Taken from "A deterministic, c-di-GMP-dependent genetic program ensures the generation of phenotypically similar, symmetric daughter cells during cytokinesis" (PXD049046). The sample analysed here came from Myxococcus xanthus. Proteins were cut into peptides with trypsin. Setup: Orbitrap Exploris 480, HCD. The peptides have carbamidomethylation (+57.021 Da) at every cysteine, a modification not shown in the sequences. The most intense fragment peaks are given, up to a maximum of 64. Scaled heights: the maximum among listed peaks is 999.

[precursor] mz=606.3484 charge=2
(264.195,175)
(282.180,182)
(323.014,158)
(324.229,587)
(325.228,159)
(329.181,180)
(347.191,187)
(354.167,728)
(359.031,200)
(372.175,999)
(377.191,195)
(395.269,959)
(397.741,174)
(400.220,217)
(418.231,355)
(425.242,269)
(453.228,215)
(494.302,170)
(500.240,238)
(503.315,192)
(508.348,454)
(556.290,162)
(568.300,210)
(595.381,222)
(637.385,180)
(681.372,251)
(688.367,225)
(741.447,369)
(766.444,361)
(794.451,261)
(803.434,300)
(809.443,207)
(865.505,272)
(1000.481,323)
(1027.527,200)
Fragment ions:
internal-PII 324.229
y3-H2O 329.181
y3 347.191
b3-H2O 354.167
b3 372.175
y4-H2O 400.220
y4 418.231
b4-H2O 453.228
internal-PIIAL 508.348
b5 568.300
internal-PIIALS 595.381
b6 681.372
y7 741.447
b7 794.451
b8 865.505
Proposed sequence: ELEVPIIALSQ
Match confidence: confident
Calculated monoisotopic mass: 1210.6809 Da; Error: +1.1 ppm; Backbone bonds with an ion: 6 of 10; Precursor neutral mass: 1210.682 Da; Termini: one end was not made by the enzyme